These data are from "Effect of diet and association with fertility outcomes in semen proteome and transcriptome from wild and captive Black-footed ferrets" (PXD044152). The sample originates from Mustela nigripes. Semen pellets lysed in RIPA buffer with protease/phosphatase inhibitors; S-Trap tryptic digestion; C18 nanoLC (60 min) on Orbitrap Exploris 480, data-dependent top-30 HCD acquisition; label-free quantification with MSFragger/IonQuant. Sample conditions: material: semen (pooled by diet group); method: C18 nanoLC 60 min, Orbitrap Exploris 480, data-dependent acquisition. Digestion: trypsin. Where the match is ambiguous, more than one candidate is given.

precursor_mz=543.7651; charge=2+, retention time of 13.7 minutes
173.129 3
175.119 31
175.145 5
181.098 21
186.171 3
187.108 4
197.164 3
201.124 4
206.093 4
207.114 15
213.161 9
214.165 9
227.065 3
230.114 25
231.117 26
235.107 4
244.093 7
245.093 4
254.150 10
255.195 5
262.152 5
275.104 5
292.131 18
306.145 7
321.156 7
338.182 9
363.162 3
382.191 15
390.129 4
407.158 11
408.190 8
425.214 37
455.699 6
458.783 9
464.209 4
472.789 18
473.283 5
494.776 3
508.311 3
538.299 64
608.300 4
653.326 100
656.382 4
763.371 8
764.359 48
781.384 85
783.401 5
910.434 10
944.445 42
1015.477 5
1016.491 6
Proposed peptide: AAYQDISYR
P(correct): 99%
Formula: C48H71N13O16
Calculated monoisotopic mass: 1085.5142 Da
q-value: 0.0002
Explained peaks: 173.129: int(IS-CO), 175.119: y1, 201.124: int(IS), 207.114: int(AY-CO), 235.107: int(AY), 244.093: int(QD), 292.131: int(YQ), 306.145: b3, 321.156: y2-NH3, 338.182: y2, 382.191: y6-H2O++, 407.158: int(YQD), 408.190: y3-NH3, 425.214: y3, 464.209: y7-NH3++, 538.299: y4, 653.326: y5, 763.371: y6-H2O, 764.359: y6-NH3, 781.384: y6, 944.445: y7, 1015.477: y8